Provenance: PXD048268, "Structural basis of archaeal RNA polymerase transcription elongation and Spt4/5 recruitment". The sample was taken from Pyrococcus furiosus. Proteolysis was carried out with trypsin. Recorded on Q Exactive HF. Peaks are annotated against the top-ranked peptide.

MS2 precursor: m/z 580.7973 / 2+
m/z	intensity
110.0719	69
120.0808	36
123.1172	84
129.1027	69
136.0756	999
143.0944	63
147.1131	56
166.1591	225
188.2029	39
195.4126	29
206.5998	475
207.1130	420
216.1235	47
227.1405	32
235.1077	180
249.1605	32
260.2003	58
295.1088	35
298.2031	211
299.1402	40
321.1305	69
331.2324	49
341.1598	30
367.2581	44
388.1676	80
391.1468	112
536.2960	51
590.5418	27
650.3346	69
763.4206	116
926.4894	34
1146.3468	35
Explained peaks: 147.11 y1 +K; 260.20 y2 +L; 331.23 y3 +A; 650.33 y6 +GMM; 763.42 y7 +L; 926.49 y8 +Y; 235.11 b2 +AY; 129.10 y1-H2O; 207.11 a2; 391.15 int. GMMA; 136.08 immonium Y
Possible identities:
- AYYLGMMALK (99%)
PTMs: none; Calculated mass: 1159.5770 Da; Error: +2.6 ppm; Bond coverage: 6 of 9; Protein match: DNA-directed RNA polymerase subunit beta (PF1564, Q8U0M3); Protein positions: 314-323; Organism: Pyrococcus furiosus